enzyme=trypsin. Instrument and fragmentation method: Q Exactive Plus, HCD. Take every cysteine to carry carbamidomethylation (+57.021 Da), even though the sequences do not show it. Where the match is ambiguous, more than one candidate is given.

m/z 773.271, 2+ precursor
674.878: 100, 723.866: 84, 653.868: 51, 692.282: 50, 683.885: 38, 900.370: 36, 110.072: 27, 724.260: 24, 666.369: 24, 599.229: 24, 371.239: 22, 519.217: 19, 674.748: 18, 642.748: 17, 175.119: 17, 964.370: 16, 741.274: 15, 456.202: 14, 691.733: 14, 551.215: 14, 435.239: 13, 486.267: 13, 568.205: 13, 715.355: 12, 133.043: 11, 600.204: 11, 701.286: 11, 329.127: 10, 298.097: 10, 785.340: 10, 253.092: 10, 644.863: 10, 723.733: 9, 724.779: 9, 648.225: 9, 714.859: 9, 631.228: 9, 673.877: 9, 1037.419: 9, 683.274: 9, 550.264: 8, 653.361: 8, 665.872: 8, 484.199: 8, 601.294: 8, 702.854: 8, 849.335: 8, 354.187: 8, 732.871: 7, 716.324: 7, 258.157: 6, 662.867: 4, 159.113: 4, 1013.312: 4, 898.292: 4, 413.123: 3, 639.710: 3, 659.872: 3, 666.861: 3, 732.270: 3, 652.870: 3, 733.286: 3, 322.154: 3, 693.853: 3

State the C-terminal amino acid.
Arginine, symbol R.

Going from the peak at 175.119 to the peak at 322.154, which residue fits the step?
A gap of 147.035 fits methionine (M) with oxidation, residue mass 147.035.

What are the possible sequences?
VSCHDS(ph)DDDIM(ox)R
How sure: 99%

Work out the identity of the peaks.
[(110.072, "H immonium"), (599.229, "b5"), (371.239, "y3-CH4SO"), (674.748, "y11-H3PO4^2+"), (175.119, "y1"), (964.370, "y8-H3PO4"), (741.274, "precursor-CH4SO^2+"), (456.202, "a4"), (691.733, "y11-CH4SO^2+"), (551.215, "y9-H3PO4^2+"), (435.239, "y3"), (486.267, "y4-CH4SO"), (568.205, "y9-CH4SO^2+"), (133.043, "C(cam) immonium"), (600.204, "y9^2+"), (329.127, "b3-H2O"), (723.733, "y11^2+"), (631.228, "y10-H3PO4^2+"), (550.264, "y4"), (484.199, "b4"), (601.294, "y5-CH4SO"), (849.335, "y7-H3PO4"), (716.324, "y6-CH4SO"), (258.157, "y2-CH4SO"), (159.113, "a2"), (898.292, "b8-H3PO4"), (413.123, "int CHD"), (322.154, "y2")]

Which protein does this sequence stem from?
Nucleolar protein 8 (NOL8, Q76FK4), residues 360 to 371.